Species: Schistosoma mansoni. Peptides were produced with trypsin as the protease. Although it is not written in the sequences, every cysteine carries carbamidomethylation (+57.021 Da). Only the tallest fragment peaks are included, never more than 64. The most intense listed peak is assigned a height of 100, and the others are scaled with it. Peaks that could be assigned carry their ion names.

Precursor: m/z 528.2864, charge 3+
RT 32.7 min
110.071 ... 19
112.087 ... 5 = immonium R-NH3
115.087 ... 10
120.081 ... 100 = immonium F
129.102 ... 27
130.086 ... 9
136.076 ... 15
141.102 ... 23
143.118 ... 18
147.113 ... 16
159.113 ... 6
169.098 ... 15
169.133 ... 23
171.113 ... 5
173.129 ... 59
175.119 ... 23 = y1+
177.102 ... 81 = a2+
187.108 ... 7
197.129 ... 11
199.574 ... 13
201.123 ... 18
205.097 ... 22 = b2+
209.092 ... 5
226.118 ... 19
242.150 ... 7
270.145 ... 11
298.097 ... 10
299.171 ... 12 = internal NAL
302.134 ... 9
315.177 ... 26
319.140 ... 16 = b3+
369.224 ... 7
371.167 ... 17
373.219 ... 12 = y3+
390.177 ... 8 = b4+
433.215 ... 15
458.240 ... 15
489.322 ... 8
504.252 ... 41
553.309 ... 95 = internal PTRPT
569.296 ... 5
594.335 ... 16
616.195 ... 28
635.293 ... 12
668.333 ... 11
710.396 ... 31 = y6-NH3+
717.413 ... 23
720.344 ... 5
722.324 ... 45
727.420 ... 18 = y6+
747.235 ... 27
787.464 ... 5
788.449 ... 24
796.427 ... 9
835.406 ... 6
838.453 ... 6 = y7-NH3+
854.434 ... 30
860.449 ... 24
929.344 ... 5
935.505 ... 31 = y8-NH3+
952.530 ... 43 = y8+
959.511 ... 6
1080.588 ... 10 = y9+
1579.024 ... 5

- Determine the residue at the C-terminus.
  Arginine (R).

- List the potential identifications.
  GFNALQPQPTRPTR (prob. 99%)

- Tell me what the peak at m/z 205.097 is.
  The ion at m/z 205.097 is b2+, corresponding to the first 2 residues (GF), charge 1+.

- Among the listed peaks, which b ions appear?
  b2, b3 and b4.

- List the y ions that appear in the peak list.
  y1, y3, y6, y8 and y9.